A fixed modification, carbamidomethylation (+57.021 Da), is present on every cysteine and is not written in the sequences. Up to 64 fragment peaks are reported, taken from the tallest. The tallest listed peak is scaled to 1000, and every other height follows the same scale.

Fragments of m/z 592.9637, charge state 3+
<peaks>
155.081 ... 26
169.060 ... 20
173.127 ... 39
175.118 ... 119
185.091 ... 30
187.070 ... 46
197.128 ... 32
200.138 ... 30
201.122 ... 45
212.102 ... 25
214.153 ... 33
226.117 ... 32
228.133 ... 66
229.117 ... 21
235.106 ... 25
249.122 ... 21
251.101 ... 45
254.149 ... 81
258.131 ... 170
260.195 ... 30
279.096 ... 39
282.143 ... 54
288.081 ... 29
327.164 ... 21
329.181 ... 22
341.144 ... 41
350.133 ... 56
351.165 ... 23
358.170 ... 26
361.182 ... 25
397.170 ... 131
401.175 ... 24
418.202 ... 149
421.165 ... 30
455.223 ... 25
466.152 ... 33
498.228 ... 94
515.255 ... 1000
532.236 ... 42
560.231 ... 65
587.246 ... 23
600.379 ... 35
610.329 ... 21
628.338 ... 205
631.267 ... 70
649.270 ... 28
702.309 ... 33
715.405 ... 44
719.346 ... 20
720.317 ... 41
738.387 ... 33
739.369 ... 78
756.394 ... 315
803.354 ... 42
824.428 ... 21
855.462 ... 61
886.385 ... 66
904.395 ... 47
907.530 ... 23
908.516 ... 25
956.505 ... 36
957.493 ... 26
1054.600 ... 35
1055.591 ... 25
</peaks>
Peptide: EGIDYAATTVQLPGGER, probability 0.50; alternatively EGLDYAATTVQLPGGER, probability 0.50
Neutral mass: 1775.869 Da
Matched peaks (best match): y1+ 175.118, y3+ 361.182, y4+ 418.202, y5+ 515.255, y5++ 258.131, y6+ 628.338, y7+ 756.394, y8+ 855.462, y9+ 956.505, y14++ 739.369, b2+ 187.070, b7+ 720.317, y4-NH3+ 401.175, y5-NH3+ 498.228, y5-H2O++ 249.122, y6-H2O+ 610.329, y7-H2O+ 738.387, b2-H2O+ 169.060, b3-H2O+ 282.143, b4-H2O+ 397.170, b5-H2O+ 560.231, b6-H2O+ 631.267, b7-H2O+ 702.309, b8-H2O+ 803.354, b9-H2O+ 904.395, internal PG 155.081, internal TV-CO 173.127, internal VQ-CO 200.138, internal TV 201.122, internal PGG 212.102, internal VQ 228.133, internal ID 229.117, internal YA 235.106, internal DY-CO 251.101, internal DY 279.096, internal TVQ 329.181, internal PGGE 341.144, internal DYA 350.133

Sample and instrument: Digestion was done with trypsin. MS used: Q Exactive.